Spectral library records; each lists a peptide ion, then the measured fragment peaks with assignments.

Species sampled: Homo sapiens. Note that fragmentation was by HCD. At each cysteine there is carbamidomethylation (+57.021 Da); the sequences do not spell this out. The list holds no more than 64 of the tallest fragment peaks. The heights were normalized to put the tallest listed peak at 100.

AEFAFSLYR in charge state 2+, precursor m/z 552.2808
110.07	5	?
120.08	100	immonium F
129.10	24	?
130.07	2	?
130.09	2	?
131.12	2	?
132.08	2	?
133.04	9	?
133.09	4	?
136.08	21	immonium Y
143.12	6	?
147.11	2	?
155.08	18	?
155.12	5	?
157.13	8	?
158.09	2	y1-NH3+
159.09	5	?
173.09	49	a2+
175.12	22	y1+
183.15	2	?
185.13	5	?
185.16	2	?
191.12	18	FA-CO internal
201.09	56	b2+
201.12	3	SL internal
216.10	2	?
219.11	13	FA internal
227.10	3	?
230.11	2	?
231.11	3	?
232.11	5	?
240.10	7	?
240.13	3	?
242.19	2	?
244.16	7	?
249.12	5	?
259.11	2	?
265.12	2	?
274.12	2	?
302.11	6	?
303.13	5	?
321.16	8	y2-NH3+
325.19	3	?
330.14	2	b3-H2O+
330.18	2	?
338.18	6	y2+
348.15	12	b3+
353.18	1	?
366.18	2	FAF internal
401.18	2	b4-H2O+
451.26	6	y3+
524.32	2	?
534.30	7	?
538.30	28	y4+
668.35	2	?
672.38	5	?
673.38	14	?
685.37	50	y5+
756.40	41	y6+
771.44	1	?
772.45	2	?
903.47	46	y7+
1014.50	2	y8-H2O+
1142.59	2	?
Conf.: 99%